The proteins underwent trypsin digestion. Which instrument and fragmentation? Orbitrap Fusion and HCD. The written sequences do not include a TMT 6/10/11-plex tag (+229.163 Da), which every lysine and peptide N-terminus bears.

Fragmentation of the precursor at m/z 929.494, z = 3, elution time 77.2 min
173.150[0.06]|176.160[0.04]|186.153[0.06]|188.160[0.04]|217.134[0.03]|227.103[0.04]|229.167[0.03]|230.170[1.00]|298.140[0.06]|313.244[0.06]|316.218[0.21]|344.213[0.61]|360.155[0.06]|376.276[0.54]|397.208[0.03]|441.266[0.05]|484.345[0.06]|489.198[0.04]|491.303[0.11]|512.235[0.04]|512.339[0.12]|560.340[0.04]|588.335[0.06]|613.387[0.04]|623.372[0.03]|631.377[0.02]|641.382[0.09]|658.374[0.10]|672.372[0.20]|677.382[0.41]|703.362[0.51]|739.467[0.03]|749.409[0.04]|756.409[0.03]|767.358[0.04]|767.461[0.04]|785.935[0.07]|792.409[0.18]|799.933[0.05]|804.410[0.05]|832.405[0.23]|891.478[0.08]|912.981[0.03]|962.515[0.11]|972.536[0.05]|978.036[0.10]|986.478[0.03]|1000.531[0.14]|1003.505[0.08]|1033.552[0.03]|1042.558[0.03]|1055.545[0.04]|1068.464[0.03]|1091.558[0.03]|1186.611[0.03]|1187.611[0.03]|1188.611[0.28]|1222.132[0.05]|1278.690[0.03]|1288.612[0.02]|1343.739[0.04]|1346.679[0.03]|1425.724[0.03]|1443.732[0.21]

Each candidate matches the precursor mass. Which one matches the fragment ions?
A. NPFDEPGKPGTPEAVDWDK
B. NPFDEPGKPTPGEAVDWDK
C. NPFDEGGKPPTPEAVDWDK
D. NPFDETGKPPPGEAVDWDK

A, i.e. NPFDEPGKPGTPEAVDWDK.

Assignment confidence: very strong, 99%
Explained peaks: 376.276 y1, 491.303 y2, 677.382 y3, 792.409 y4, 891.478 y5, 962.515 y6, 1091.558 y7, 1188.611 y8, 1346.679 y10, 1443.732 y11, 978.036 y14 2+, 1042.558 y15 2+, 1222.132 y18 2+, 344.213 b1, 441.266 b2, 588.335 b3, 703.362 b4, 832.405 b5, 986.478 b7, 1343.739 b8, 672.372 b8 2+, 749.409 b10 2+, 799.933 b11 2+, 912.981 b13 2+, 1055.545 b16 2+, 1425.724 y11-H2O, 1033.552 y15-H2O 2+, 316.218 a1, 560.340 a3, 804.410 a5, 227.103 internal EP, 298.140 internal PEA, 360.155 internal PFD, 397.208 internal PEAV, 489.198 internal PFDE, 512.235 internal PEAVD, 512.339 internal PGK, 613.387 internal KPGT, 641.382 internal EPGK, 767.461 internal PGKPGT, 230.170 cleaved tag